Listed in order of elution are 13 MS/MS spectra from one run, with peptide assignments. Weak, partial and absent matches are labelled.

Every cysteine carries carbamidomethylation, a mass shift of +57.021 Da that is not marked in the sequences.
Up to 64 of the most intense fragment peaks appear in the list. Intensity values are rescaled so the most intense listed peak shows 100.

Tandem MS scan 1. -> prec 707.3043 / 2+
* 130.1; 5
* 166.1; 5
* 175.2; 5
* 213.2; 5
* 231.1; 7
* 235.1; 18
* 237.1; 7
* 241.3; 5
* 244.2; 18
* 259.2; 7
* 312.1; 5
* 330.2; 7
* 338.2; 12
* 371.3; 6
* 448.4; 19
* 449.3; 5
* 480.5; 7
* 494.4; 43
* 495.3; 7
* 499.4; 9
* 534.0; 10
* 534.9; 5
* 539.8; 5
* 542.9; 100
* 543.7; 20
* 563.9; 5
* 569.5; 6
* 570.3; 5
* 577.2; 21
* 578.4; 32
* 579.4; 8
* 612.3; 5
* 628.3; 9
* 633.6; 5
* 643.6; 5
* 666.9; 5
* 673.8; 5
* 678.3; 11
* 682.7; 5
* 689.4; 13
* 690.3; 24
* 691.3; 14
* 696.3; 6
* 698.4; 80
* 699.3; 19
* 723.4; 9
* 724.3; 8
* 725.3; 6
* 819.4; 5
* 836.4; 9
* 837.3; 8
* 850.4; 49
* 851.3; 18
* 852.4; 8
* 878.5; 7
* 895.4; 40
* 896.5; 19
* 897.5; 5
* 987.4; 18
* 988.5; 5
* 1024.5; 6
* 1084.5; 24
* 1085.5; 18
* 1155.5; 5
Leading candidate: EQ(+0.98)APHCICANGR [0.98]
Backbone bonds with an ion: 8 of 11; Protein match: Alpha-2-macroglobulin (A2M, P01023); Protein positions: 842-853; Organism: Homo sapiens
Assigned peaks: 175.2 = y1 | 577.2 = y5 | 690.3 = y6 | 850.4 = y7 | 987.4 = y8 | 494.4 = y8++ | 1084.5 = y9 | 542.9 = y9++ | 1155.5 = y10 | 578.4 = y10++ | 259.2 = b2 | 330.2 = b3 | 724.3 = b6 | 837.3 = b7 | 499.4 = b8++ | 312.1 = b3-H2O | 819.4 = b7-H2O | 231.1 = a2 | 696.3 = a6 | 698.4 = prec-H2O++ | 691.3 = y6 isotope | 851.3 = y7 isotope | 988.5 = y8 isotope | 1085.5 = y9 isotope

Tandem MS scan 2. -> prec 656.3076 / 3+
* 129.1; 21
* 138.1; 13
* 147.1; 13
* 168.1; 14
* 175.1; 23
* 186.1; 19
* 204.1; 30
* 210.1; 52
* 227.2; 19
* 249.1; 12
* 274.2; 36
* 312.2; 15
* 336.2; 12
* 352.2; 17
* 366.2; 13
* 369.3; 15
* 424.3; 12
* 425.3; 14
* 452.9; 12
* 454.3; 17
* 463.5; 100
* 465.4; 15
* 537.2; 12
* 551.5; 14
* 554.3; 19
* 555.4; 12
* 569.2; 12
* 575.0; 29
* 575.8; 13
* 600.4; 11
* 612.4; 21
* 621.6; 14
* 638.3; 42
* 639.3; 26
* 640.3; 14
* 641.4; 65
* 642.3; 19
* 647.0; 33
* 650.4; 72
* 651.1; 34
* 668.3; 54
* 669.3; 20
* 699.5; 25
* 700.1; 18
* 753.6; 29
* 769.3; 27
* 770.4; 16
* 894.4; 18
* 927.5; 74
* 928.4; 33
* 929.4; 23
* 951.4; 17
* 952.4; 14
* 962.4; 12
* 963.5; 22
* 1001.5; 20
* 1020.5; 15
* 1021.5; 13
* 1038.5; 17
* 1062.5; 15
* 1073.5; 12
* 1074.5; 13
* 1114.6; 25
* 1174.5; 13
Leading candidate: EDARPVPQ(+0.98)GSCQSELHR [0.98]
Backbone bonds with an ion: 11 of 16; Protein match: Insulin-like growth factor-binding protein 4 (IGFBP4, P22692); Protein positions: 164-180; Organism: Homo sapiens
Assigned peaks: 175.1 = y1 | 312.2 = y2 | 425.3 = y3 | 554.3 = y4 | 641.4 = y5 | 769.3 = y6 | 929.4 = y7 | 465.4 = y7++ | 1073.5 = y9 | 700.1 = y12++ | 569.2 = b5 | 668.3 = b6 | 894.4 = b8 | 951.4 = b9 | 1038.5 = b10 | 1020.5 = b10-H2O | 537.2 = y9++ or y4-NH3 | 642.3 = y5 isotope | 669.3 = b6 isotope | 770.4 = y6 isotope

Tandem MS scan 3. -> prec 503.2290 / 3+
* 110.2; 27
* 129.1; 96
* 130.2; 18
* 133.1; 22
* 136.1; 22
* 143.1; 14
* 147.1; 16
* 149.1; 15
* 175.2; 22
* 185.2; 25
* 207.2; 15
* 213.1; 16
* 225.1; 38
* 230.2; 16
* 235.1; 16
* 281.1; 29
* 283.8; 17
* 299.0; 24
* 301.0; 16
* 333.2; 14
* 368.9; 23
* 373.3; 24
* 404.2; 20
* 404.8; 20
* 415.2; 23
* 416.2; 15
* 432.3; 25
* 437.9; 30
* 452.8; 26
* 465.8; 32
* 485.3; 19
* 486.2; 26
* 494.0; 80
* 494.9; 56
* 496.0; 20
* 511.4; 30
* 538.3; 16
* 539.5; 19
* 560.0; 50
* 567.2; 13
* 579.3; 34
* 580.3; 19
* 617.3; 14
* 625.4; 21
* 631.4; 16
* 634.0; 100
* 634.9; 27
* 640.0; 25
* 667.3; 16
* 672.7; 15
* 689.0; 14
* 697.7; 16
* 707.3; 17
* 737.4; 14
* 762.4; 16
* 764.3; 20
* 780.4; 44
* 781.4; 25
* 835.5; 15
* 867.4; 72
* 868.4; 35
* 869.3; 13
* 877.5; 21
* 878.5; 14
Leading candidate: DNCPFHDQPHLK [0.99]
Backbone bonds with an ion: 7 of 11; Protein match: Cystatin-C (CST3, P01034); Protein positions: 107-118; Organism: Homo sapiens
Assigned peaks: 147.1 = y1 | 494.0 = y4 | 737.4 = y6 | 437.9 = y7++ | 511.4 = y8++ | 560.0 = y9++ | 640.0 = y10++ | 230.2 = b2 | 634.0 = b5 | 129.1 = y1-H2O | 213.1 = b2-NH3 | 110.2 = H immonium | 634.9 = b5 isotope

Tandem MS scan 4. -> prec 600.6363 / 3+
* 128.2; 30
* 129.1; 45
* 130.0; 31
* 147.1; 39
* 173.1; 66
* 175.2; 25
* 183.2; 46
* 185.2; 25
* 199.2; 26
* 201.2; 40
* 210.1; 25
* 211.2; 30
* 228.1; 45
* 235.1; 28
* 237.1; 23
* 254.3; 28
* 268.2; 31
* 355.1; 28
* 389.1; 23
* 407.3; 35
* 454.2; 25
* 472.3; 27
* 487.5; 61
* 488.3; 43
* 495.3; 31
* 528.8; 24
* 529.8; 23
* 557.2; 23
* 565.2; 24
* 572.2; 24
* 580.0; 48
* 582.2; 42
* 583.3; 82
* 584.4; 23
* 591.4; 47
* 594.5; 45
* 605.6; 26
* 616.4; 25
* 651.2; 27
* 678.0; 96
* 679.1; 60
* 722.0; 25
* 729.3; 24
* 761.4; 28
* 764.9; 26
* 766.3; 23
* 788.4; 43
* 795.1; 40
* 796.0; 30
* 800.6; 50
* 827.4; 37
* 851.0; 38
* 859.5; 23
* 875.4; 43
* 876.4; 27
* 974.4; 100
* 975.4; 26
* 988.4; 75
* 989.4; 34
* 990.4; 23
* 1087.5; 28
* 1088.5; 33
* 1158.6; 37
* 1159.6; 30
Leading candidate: VTASSPVAVLSGHSCAQ(+0.98)K [0.95]
Backbone bonds with an ion: 10 of 17; Protein match: IgGFc-binding protein (FCGBP, Q9Y6R7); Protein positions: 214-231; Organism: Homo sapiens
Assigned peaks: 147.1 = y1 | 788.4 = y7 | 875.4 = y8 | 988.4 = y9 | 1087.5 = y10 | 1158.6 = y11 | 580.0 = y11++ | 678.0 = y13++ | 764.9 = y15++ | 800.6 = y16++ | 851.0 = y17++ | 201.2 = b2 | 827.4 = b17++ | 454.2 = b10-H2O++ | 173.1 = a2 | 254.3 = y4++ or b3-H2O | 876.4 = y8 isotope | 989.4 = y9 isotope | 1159.6 = y11 isotope

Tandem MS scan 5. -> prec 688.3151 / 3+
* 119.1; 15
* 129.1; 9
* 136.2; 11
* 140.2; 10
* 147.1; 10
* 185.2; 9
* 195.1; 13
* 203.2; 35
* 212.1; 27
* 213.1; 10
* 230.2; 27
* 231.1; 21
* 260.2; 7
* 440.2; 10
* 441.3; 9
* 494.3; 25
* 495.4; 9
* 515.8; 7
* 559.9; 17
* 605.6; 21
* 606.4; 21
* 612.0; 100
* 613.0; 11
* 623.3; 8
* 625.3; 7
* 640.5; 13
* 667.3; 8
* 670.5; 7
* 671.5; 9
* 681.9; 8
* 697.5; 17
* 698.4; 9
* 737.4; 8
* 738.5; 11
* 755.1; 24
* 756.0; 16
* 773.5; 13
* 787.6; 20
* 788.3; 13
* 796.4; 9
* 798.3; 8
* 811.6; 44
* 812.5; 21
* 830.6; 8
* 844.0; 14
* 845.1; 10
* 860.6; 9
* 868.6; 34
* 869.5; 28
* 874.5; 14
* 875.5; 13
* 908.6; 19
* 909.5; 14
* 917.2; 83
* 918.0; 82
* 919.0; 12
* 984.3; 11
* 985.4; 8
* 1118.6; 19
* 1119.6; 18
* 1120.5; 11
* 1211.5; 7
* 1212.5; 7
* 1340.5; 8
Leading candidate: TQPN(+0.98)LDNCPFHDQ(+0.98)PHLK [0.50]; or TQPNLDN(+0.98)CPFHDQ(+0.98)PHLK [0.25]; or TQ(+0.98)PNLDNCPFHDQ(+0.98)PHLK [0.10]; or TQPN(+0.98)LDN(+0.98)CPFHDQPHLK [0.05]
The site of the modification is ambiguous.
Protein match: Cystatin-C (CST3, P01034); Protein positions: 102-118; Organism: Homo sapiens
Assigned peaks for the leading candidate: 147.1 = y1 | 260.2 = y2 | 494.3 = y4 | 623.3 = y5 | 738.5 = y6 | 640.5 = y10++ | 697.5 = y11++ | 755.1 = y12++ | 811.6 = y13++ | 868.6 = y14++ | 917.2 = y15++ | 612.0 = y15+++ | 230.2 = b2 | 670.5 = b6 | 129.1 = y1-H2O | 908.6 = y15-H2O++ | 212.1 = b2-H2O | 495.4 = y4 isotope

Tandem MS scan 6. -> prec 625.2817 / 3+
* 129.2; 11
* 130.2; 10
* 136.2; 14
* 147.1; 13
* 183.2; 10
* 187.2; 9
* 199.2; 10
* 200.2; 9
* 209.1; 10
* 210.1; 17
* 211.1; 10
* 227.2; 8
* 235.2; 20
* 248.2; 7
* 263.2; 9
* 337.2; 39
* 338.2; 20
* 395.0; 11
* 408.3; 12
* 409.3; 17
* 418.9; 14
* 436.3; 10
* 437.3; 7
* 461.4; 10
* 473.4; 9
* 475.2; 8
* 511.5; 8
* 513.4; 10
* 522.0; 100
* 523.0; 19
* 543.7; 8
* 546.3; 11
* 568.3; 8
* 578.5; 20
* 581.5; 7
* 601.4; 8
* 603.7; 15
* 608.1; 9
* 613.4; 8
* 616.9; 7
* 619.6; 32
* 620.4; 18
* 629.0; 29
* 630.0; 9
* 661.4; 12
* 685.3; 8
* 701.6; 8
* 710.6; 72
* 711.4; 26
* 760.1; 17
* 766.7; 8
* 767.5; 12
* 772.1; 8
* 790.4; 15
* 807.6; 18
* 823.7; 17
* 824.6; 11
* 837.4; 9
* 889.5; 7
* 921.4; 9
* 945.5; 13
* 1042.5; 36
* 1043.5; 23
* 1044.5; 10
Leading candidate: QQTHMLDVMQ(+0.98)DHFSR [0.70]; or other [0.30]
Assigned peaks: 409.3 = y3 | 546.3 = y4 | 661.4 = y5 | 790.4 = y6 | 921.4 = y7 | 461.4 = y7++ | 568.3 = y9++ | 248.2 = b4++ | 418.9 = b7-H2O++ | 619.6 = prec-H2O+++

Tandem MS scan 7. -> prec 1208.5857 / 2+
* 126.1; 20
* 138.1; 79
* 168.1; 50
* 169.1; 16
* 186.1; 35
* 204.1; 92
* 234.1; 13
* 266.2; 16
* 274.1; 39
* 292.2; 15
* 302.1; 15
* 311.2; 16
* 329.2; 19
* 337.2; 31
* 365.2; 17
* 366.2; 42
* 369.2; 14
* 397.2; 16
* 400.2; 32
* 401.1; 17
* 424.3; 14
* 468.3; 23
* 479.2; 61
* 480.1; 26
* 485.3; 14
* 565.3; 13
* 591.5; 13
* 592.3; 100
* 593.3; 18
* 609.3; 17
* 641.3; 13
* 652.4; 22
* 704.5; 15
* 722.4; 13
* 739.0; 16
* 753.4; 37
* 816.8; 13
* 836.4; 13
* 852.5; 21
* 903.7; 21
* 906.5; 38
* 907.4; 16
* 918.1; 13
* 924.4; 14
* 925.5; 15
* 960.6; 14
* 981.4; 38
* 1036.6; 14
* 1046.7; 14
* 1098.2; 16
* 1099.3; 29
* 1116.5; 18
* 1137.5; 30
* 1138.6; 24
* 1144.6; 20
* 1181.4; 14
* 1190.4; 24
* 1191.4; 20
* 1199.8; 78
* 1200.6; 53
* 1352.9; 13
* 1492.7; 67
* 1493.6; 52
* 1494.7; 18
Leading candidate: QGPVNLLSDPEQ(+0.98)GVEVTGQYER [0.95]
Backbone bonds with an ion: 10 of 21; Protein match: Inter-alpha-trypsin inhibitor heavy chain H4 (ITIH4, Q14624); Protein positions: 754-775; Organism: Homo sapiens
Assigned peaks: 652.4 = y5 | 753.4 = y6 | 852.5 = y7 | 981.4 = y8 | 1137.5 = y10 | 1492.7 = y13 | 1144.6 = y21++ | 186.1 = b2 | 609.3 = b6 | 722.4 = b7 | 924.4 = b9 | 168.1 = b2-H2O | 266.2 = b3-NH3 | 365.2 = b4-NH3 | 479.2 = b5-NH3 | 591.5 = b6-H2O | 592.3 = b6-NH3 | 704.5 = b7-H2O | 906.5 = b9-H2O | 468.3 = a5 | 1199.8 = prec-H2O++ | 480.1 = b5-NH3 isotope | 593.3 = b6-NH3 isotope | 1138.6 = y10 isotope | 1493.6 = y13 isotope

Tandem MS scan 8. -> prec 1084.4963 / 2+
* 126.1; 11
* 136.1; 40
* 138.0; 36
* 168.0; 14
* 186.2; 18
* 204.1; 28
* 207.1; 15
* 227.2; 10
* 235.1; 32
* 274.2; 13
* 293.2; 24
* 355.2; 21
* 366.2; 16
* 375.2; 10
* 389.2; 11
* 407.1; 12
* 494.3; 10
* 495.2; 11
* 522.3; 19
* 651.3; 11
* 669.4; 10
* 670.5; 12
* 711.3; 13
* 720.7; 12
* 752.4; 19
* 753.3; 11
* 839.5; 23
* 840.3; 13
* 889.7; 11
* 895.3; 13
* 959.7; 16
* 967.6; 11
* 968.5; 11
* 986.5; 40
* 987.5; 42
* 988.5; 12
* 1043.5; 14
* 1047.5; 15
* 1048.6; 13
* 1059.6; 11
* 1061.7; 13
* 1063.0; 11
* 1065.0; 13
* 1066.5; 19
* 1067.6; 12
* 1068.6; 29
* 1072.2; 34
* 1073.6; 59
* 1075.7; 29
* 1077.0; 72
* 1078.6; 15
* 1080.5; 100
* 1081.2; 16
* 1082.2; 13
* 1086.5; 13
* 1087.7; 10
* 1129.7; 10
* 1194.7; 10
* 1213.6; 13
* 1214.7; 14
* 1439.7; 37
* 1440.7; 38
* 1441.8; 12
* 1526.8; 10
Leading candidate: AYYENSPQQ(+0.98)VFSTEFEVK at M+1 [0.80]; or other [0.20]
Assigned peaks: 375.2 = y3 | 522.3 = y4 | 651.3 = y5 | 752.4 = y6 | 839.5 = y7 | 986.5 = y8 | 1214.7 = y10 | 1439.7 = y12 | 1526.8 = y13 | 235.1 = b2 | 207.1 = a2 | 711.3 = b6-NH3 or y12-H2O++ | 136.1 = Y immonium | 753.3 = y6 isotope | 840.3 = y7 isotope | 1440.7 = y12 isotope

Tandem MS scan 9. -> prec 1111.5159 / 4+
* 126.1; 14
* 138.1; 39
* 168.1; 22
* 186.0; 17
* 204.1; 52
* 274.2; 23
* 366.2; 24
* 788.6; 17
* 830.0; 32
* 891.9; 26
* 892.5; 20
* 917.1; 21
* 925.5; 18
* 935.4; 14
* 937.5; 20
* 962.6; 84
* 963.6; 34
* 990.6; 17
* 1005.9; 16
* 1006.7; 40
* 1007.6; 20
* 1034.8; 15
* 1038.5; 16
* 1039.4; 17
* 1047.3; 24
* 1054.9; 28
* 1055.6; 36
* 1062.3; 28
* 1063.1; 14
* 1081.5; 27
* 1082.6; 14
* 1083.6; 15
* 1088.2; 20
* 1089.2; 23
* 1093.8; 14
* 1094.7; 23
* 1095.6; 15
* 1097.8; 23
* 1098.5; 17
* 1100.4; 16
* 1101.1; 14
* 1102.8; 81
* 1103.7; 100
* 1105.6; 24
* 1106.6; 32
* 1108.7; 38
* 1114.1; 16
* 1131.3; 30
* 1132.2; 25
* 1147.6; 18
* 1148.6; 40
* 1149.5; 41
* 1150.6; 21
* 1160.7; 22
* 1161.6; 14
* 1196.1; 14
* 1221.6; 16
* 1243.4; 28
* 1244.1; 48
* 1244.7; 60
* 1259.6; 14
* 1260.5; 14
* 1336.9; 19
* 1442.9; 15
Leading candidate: AMCGGELSEPAGVVLSPDWPQSYSPGQDCVWGVHVQEEKR at M+1 [0.80]; or other [0.20]
Assigned peaks: 788.6 = y6 | 925.5 = y7 | 1081.5 = y9 | 1131.3 = y19++ | 1243.4 = y21++ | 1442.9 = y24++ | 1114.1 = y29+++ | 935.4 = b9 | 1103.7 = b11 | 1259.6 = b13 | 962.6 = y16++ or y24+++ | 1336.9 = y22++ or b26++ | 1106.6 = prec-H2O++++ | 1082.6 = y9 isotope | 1260.5 = b13 isotope

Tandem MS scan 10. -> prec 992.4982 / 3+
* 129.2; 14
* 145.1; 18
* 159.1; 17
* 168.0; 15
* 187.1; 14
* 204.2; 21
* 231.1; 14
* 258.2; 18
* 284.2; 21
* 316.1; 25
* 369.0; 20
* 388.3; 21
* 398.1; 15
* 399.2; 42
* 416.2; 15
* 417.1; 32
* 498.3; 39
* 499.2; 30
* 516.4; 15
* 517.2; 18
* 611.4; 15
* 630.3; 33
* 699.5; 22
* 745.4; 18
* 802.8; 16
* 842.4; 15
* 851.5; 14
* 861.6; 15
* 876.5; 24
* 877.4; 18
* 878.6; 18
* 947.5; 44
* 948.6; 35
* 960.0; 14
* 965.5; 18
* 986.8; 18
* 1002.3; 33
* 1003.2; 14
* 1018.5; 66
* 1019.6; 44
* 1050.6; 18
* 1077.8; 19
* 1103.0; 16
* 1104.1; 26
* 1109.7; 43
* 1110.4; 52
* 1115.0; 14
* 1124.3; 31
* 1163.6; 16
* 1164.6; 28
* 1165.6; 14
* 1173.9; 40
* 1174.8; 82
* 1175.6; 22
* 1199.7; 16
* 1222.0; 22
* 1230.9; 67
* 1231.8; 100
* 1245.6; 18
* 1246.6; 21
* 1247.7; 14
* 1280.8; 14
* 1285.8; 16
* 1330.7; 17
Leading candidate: ADQ(+0.98)TVLTEDEKKELENLAAMDLELQK [0.98]
Backbone bonds with an ion: 12 of 25; Protein match: Secretogranin-1 (CHGB, P05060); Protein positions: 643-668; Organism: Homo sapiens
Assigned peaks: 388.3 = y3 | 517.2 = y4 | 630.3 = y5 | 745.4 = y6 | 876.5 = y7 | 947.5 = y8 | 1018.5 = y9 | 1245.6 = y11 | 1230.9 = y21++ | 1330.7 = y23++ | 187.1 = b2 | 316.1 = b3 | 417.1 = b4 | 258.2 = y2-NH3 | 399.2 = b4-H2O | 498.3 = b5-H2O | 611.4 = b6-H2O | 842.4 = b8-NH3 | 1164.6 = b21-H2O++ | 1285.8 = b23-H2O++ | 159.1 = a2 | 1173.9 = y20++ or b21++ | 986.8 = prec-H2O+++ | 1019.6 = y9 isotope

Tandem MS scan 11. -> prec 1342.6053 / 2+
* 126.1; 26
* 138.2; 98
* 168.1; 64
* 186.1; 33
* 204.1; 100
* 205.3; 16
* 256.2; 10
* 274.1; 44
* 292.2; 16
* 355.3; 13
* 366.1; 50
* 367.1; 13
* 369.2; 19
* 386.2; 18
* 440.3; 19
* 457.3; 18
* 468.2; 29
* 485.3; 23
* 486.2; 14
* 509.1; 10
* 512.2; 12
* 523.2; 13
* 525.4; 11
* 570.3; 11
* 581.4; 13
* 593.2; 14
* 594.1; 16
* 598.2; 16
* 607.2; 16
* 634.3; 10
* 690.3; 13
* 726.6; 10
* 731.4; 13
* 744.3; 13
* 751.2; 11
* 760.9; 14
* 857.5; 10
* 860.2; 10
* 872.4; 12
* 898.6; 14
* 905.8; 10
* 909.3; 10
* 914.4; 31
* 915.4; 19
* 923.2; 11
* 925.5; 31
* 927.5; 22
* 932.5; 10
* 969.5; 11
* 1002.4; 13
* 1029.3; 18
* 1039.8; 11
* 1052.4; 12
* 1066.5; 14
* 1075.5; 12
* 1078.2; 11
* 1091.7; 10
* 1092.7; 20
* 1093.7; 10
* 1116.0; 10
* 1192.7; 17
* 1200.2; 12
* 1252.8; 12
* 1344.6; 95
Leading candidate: N(+0.98)GVNVISGPIFDYDYDGLHDTEDK [0.50]; or NGVN(+0.98)VISGPIFDYDYDGLHDTEDK [0.25]; or other [0.25]
The site of the modification is ambiguous.
Assigned peaks for the leading candidate: 607.2 = y5 | 744.3 = y6 | 857.5 = y7 | 914.4 = y8 | 1029.3 = y9 | 1192.7 = y10 | 386.2 = b4 | 485.3 = b5 | 598.2 = b6 | 369.2 = b4-NH3 | 468.2 = b5-NH3 | 581.4 = b6-NH3 | 457.3 = a5 | 570.3 = a6 | 915.4 = y8 isotope

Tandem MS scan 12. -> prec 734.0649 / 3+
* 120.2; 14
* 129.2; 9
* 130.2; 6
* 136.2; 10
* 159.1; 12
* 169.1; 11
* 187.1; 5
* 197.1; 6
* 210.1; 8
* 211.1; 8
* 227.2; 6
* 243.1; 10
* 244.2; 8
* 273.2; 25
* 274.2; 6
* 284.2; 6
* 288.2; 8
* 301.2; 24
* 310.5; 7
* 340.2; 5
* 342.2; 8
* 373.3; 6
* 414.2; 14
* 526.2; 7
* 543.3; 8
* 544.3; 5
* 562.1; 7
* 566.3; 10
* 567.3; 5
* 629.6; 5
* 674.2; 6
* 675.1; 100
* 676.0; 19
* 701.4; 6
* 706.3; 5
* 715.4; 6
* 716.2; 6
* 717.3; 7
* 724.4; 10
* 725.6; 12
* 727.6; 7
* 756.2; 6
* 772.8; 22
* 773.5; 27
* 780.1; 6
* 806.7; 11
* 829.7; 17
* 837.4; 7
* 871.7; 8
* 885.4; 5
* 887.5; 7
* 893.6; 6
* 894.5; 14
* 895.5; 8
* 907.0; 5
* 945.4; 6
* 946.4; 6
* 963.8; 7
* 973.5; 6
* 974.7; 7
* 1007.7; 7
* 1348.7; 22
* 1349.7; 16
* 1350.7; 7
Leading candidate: NWIEIPVPEDIGHALVQ(+0.98)IR [0.95]
Backbone bonds with an ion: 11 of 18; Protein match: Contactin-2 (CNTN2, Q02246); Protein positions: 967-985; Organism: Homo sapiens
Assigned peaks: 288.2 = y2 | 837.4 = y7 | 894.5 = y8 | 1007.7 = y9 | 562.1 = y10++ | 1348.7 = y12 | 675.1 = y12++ | 724.4 = y13++ | 772.8 = y14++ | 829.7 = y15++ | 301.2 = b2 | 414.2 = b3 | 543.3 = b4 | 715.4 = y13-H2O++ | 284.2 = b2-NH3 | 526.2 = b4-NH3 | 273.2 = a2 | 159.1 = W immonium | 895.5 = y8 isotope | 1349.7 = y12 isotope

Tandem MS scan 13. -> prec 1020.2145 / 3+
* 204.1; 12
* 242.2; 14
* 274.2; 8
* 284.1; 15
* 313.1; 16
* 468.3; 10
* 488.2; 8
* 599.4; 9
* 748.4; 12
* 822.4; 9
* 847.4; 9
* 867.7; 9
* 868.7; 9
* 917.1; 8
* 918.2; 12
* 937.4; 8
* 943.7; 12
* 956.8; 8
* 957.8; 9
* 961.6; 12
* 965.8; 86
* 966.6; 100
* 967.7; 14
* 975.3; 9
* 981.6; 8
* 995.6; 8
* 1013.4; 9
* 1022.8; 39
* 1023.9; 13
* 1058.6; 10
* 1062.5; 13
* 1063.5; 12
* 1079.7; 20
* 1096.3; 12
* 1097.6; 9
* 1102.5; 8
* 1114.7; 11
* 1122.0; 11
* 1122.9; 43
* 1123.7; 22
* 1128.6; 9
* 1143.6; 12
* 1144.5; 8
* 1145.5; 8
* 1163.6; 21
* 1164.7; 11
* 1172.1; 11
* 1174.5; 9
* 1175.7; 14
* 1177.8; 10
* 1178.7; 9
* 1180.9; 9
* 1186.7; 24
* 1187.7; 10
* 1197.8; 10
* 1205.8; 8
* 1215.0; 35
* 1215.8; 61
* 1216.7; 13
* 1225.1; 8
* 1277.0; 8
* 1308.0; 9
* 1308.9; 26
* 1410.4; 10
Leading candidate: none found

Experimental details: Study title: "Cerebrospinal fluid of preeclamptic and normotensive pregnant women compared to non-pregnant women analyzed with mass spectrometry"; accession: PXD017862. Source species: Homo sapiens. Conditions of this sample: material: cerebrospinal fluid. The proteins underwent trypsin digestion. Fragmentation by HCD; spectra measured on Orbitrap Fusion Lumos. The fragment scans are low resolution (about ±0.5 m/z).